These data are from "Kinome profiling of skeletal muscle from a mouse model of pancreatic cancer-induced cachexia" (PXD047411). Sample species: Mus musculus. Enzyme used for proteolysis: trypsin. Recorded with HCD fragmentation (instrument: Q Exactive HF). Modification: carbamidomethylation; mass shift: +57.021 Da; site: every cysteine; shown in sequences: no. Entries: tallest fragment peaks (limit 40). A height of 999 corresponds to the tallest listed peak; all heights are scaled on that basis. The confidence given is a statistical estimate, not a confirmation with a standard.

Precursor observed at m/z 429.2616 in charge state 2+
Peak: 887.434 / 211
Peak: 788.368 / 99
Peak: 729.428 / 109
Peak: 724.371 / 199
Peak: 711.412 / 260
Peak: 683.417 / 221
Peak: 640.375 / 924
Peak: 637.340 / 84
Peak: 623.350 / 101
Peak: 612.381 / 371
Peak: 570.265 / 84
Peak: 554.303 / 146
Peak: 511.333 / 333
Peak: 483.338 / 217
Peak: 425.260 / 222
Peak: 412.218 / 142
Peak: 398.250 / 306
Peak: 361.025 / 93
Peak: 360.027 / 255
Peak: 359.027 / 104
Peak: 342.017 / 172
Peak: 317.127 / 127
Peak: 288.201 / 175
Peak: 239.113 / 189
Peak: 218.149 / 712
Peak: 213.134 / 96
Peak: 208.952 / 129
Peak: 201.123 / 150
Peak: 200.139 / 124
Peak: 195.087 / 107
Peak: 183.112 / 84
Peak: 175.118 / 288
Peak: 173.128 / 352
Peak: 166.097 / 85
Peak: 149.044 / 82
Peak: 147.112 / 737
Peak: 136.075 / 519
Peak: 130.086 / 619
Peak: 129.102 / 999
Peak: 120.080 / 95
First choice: QLRLEAK
Estimated probability: 95%
PTMs: none; Formula: C37H68N12O11; Monoisotopic mass: 856.5131 Da; Mass error: -5.1 ppm; Protein: Ryanodine receptor 1 (Ryr1, E9PZQ0); Position in protein: 3379-3385; Neutral mass: 856.509 Da
Explained peaks: y1-H2O 129.102, y1-NH3 130.086, y1 147.112, y2-H2O 200.139, y2-NH3 201.123, y2 218.149, b3 398.250, a4 483.338, b4 511.333, a5 612.381, b5-NH3 623.350, b5 640.375, a6 683.417, b6 711.412